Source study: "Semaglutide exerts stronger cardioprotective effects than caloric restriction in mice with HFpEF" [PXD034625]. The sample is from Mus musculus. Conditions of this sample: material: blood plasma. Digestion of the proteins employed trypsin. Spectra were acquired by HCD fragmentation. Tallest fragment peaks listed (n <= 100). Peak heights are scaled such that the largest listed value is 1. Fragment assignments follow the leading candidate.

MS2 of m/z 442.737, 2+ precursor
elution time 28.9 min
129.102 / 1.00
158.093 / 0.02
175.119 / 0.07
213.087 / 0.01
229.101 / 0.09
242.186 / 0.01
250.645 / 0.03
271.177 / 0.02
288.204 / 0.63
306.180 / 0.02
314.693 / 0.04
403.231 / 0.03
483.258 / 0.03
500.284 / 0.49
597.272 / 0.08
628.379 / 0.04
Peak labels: {"y1": 175.119, "y2": 288.204, "y3": 403.231, "y4": 500.284, "y4²⁺": 250.645, "y5": 628.379, "y5²⁺": 314.693, "b5": 597.272, "y1-NH3": 158.093, "y2-NH3": 271.177, "y4-NH3": 483.258, "y5-NH3²⁺": 306.180, "a2": 229.101, "int(PD)": 213.087, "int(LK)": 242.186}
Assignment: C(pyrocam)LKPDLR (prob. 75%)
Precursor neutral mass: 883.459 Da